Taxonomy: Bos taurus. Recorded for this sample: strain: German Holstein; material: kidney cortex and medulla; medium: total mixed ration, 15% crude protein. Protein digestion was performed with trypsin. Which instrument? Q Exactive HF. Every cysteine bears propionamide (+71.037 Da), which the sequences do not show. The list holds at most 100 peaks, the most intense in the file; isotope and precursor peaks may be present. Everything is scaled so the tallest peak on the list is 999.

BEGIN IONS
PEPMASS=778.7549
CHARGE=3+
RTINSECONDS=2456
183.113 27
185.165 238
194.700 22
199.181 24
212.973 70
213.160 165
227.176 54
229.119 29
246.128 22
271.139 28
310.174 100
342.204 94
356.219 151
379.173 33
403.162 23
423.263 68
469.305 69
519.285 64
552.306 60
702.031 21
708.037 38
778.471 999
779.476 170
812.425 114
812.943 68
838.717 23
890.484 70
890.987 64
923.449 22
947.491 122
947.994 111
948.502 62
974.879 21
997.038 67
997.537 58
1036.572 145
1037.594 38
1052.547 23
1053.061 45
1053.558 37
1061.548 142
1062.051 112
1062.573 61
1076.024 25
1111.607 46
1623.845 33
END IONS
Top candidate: IVEVNGVCVEGKPHGEVVSAIK
Certainty: 0.90
Close rivals: nothing close
Chemical formula: C102H172N28O32S
Mass error: +0.7 ppm
Bond coverage: 6 of 21
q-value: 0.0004
Observed mass: 2333.243 Da
Fragment matches: 1036.572 y10; 1623.845 y15; 812.425 y15²⁺; 890.484 y17²⁺; 947.491 y18²⁺; 997.038 y19²⁺; 1061.548 y20²⁺; 708.037 y20³⁺; 213.160 b2; 342.204 b3; 1052.547 y20-H2O²⁺; 423.263 b4-H2O; 185.165 a2; 229.119 internal VE; 271.139 internal VNG; 403.162 internal CVE; 890.987 y17²⁺ M+1; 947.994 y18²⁺ M+1; 948.502 y18²⁺ M+2; 997.537 y19²⁺ M+1; 1062.051 y20²⁺ M+1